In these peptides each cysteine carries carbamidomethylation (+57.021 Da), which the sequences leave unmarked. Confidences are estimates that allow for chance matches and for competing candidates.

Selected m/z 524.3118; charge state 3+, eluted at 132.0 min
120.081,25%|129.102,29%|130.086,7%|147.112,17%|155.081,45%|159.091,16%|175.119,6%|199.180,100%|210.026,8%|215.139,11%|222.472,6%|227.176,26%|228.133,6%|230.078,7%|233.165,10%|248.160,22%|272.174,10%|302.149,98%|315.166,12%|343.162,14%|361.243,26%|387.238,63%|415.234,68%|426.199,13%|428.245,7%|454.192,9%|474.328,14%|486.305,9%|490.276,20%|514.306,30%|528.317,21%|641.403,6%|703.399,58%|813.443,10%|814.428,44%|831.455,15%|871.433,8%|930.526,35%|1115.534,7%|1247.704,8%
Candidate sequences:
#1 IIPGFIVQGGDILTK (prob. 99%)
PTMs: none
Calculated monoisotopic mass: 1569.9130 Da
Error: +0.3 ppm
Matched intensity: 75%
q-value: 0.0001
Residues whose order the peaks leave open: G4-F5, G9-D11
Labelled peaks: {"y1": 147.112, "y2": 248.160, "y3": 361.243, "y4": 474.328, "y7": 703.399, "y8": 831.455, "y9": 930.526, "y12": 1247.704, "b2": 227.176, "b5": 528.317, "b6": 641.403, "y1-H2O": 129.102, "y1-NH3": 130.086, "y8-H2O": 813.443, "y8-NH3": 814.428, "a2": 199.180, "internal-PG": 155.081, "internal-LT": 215.139, "internal-VQ": 228.133, "internal-GGD": 230.078, "internal-PGF": 302.149, "internal-GGDI": 343.162, "internal-IPGF": 415.234, "Imm-F": 120.081}

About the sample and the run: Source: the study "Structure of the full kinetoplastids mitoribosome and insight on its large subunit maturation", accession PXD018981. Species listed for the study: Leishmania tarentolae and Trypanosoma cruzi cruzi. The peptides result from digestion with trypsin. What were the spectra measured on? Q Exactive.